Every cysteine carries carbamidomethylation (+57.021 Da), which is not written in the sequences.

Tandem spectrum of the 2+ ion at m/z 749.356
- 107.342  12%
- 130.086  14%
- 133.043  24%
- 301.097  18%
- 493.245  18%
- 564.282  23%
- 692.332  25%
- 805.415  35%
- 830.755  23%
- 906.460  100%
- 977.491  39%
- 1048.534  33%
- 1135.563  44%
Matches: {"TTCSAATIQASCVK": "99%"}
Elemental formula: C59H104N18O23S2
Calculated monoisotopic mass: 1496.6963 Da
Explained intensity: 81%
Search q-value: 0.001
Neutral mass: 1496.697 Da
Order not shown by the fragments: T1-C3, Q9-A10, S11-K14
Assignments:
- y1-NH3, 130.086
- imm(C(cam)), 133.043
- y4, 493.245
- y6, 692.332
- y7, 805.415
- y8, 906.460
- y9, 977.491
- y10, 1048.534
- y11, 1135.563

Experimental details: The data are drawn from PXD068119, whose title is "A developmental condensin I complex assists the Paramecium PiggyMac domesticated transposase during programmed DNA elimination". The sample material stems from Paramecium tetraurelia. The study asks how the Paramecium PiggyMac (Pgm) domesticated transposase and its PgmL partners are targeted during programmed DNA elimination. Proximity labelling proteomes of Pgm and PgmL4a revealed condensin I subunits, and immunoprecipitations of a developmental condensin tested its physical links to the cleavage machinery. Protease for the digest: trypsin. The instrument in this experiment was timsTOF Pro 2.